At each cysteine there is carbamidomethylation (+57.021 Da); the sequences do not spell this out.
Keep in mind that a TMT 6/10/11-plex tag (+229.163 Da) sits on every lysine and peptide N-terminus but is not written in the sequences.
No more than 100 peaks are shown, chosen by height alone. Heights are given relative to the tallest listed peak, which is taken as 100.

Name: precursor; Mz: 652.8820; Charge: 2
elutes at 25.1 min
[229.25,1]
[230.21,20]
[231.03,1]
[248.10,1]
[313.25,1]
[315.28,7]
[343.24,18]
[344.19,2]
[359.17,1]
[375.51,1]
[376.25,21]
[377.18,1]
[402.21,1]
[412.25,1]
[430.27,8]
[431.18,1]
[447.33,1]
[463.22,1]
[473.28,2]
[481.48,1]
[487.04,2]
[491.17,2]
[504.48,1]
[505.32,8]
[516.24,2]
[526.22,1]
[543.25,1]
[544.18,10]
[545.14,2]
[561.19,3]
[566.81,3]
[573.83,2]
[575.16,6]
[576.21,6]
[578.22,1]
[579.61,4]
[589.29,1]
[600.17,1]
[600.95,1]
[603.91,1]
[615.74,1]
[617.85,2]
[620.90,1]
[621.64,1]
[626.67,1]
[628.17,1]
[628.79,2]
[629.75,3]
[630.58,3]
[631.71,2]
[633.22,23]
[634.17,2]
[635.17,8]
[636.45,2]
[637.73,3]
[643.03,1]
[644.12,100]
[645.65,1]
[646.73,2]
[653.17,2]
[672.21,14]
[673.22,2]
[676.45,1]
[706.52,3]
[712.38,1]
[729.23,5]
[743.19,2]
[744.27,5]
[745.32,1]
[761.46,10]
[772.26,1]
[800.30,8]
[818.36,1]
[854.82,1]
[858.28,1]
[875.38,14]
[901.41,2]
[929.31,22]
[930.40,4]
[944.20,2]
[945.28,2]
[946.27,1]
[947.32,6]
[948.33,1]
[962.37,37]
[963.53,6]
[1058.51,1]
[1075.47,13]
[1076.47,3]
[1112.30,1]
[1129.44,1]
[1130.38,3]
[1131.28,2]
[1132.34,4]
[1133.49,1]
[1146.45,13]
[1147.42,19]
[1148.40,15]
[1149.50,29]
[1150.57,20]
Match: LSNQGAEK
ID confidence: very high, 99%
Other contenders: none
Molecular formula: C50[13C]8H99N13[15N]2O18
Explained intensity: 57%
Bond coverage: 7 of 7
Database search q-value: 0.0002
Protein match: Capping protein inhibiting regulator of actin like (Cracdl, E9Q3M9)
Position in protein: 1013-1020
Species: Mus musculus
Measured neutral mass: 1303.749 Da
Assignments: b1 343.24; y1 376.25; y1 iso1 377.18; b2 430.27; b2 iso1 431.18; y2 505.32; b3 544.18; b3 iso1 545.14; y3 576.21; y4 633.22; y4 iso1 634.17; parent-H2O(2+) 644.12; b4 672.21; b4 iso1 673.22; b5 729.23; y5-NH3 744.27; y5-NH3 iso1 745.32; y5 761.46; b6 800.30; y6 875.38; a7 901.41; b7 929.31; b7 iso1 930.40; y7-NH3 945.28; y7-NH3 iso1 946.27; y7 962.37; y7 iso1 963.53

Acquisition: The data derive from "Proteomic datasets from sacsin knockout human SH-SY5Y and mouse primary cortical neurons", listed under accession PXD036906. Organism of origin: Mus musculus. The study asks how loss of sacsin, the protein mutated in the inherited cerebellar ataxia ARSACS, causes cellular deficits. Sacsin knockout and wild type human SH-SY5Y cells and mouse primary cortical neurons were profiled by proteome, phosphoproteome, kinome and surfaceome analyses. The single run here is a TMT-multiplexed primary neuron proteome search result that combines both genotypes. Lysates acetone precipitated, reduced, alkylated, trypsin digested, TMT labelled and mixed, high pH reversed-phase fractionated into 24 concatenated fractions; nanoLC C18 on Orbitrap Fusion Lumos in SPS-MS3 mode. Digestion enzyme: trypsin. Fragmentation | CID. Fragment masses are of low resolution, good to about 0.5 m/z.